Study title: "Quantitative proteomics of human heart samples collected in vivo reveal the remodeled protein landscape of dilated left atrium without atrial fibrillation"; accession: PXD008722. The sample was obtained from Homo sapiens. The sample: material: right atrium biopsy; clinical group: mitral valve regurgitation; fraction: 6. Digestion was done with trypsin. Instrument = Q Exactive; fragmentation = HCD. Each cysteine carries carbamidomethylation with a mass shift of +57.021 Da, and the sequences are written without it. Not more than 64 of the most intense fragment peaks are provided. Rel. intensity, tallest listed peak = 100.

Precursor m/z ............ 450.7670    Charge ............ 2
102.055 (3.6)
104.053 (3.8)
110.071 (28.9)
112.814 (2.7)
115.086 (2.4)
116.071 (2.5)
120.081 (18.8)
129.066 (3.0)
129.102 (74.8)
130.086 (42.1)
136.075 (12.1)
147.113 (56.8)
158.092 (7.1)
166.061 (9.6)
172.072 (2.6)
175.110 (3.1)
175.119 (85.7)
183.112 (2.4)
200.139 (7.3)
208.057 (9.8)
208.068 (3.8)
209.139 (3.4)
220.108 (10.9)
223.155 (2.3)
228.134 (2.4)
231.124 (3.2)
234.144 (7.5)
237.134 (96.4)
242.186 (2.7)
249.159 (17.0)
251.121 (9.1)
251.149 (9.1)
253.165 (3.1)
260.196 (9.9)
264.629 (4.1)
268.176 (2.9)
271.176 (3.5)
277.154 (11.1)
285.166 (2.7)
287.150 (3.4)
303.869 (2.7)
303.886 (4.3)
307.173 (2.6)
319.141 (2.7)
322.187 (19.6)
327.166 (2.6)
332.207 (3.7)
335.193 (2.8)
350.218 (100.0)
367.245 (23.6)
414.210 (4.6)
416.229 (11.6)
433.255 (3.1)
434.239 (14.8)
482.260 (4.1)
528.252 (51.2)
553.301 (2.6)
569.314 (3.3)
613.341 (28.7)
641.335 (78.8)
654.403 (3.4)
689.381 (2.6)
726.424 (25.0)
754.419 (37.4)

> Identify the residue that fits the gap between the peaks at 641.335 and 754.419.
With a residue mass of 113.084, leucine or isoleucine (L/I) matches the gap of 113.084.

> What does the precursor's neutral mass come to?
Evaluating 2 × (m/z − 1.00728) gives 899.519 Da.

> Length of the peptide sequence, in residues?
Peptide length = 7 residues.

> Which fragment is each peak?
y1 +K at 147.113, y2 +L at 260.196, b2 +RQ at 285.166, b3 +E at 414.210, b4 +N at 528.252, b4++ at 264.629, b5 +L at 641.335, b6 +L at 754.419, y1-H2O at 129.102, y1-NH3 at 130.086, y2-H2O at 242.186, a5 at 613.341, a6 at 726.424, immonium E at 102.055

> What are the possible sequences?
RQENLLK
P(correct): 90%
Also possible: none

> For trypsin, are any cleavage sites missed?
1; cleavage was missed after R1.

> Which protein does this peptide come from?
Golgin subfamily A member 4 (GOLGA4, Q13439), residues 290 to 296.

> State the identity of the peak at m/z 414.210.
m/z 414.210, ion b3, the first 3 residues (RQE), charge 1+.